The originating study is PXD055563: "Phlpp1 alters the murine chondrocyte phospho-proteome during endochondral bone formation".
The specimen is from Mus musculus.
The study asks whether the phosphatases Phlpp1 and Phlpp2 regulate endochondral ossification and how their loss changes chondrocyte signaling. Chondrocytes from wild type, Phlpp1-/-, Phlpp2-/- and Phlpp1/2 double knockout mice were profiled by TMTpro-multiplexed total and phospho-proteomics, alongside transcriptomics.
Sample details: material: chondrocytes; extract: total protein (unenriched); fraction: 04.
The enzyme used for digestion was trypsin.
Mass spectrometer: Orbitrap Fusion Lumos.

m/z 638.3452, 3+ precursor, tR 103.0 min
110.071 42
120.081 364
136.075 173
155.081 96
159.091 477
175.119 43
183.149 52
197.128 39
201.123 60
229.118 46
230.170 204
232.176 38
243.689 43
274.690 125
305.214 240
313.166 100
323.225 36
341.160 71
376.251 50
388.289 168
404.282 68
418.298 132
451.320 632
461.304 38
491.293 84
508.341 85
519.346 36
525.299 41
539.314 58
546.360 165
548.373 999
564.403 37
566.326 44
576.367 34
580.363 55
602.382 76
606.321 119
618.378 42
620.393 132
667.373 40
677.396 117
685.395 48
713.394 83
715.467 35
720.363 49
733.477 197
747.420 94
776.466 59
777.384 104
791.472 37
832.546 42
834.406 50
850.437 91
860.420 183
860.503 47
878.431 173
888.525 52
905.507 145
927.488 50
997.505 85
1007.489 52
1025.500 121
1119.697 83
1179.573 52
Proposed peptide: [TMTpro]-WDNGTFPGWPK[TMTpro], 0.99
Modifications: a TMTpro tag on the N-terminus and a TMTpro tag on K11
Backbone bonds with an ion: 10 of 10
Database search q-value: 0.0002
Protein match: Splicing factor 3A subunit 3 (Sf3a3, Q9D554)
Residues: 221-231
Taxon: Mus musculus
Precursor neutral mass: 1912.014 Da
Residues whose order the peaks leave open: none
Peaks accounted for: 451.32 (y1+), 548.37 (y2+), 274.69 (y2++), 791.47 (y4+), 888.53 (y5+), 491.29 (b1+), 606.32 (b2+), 720.36 (b3+), 777.38 (b4+), 878.43 (b5+), 1025.50 (b6+), 1179.57 (b8+), 860.42 (b5-H2O+), 1007.49 (b6-H2O+), 850.44 (a5+), 997.51 (a6+), 155.08 (internal PG), 341.16 (internal PGW), 120.08 (imm(F)), 159.09 (imm(W)), 305.21 (intact tag)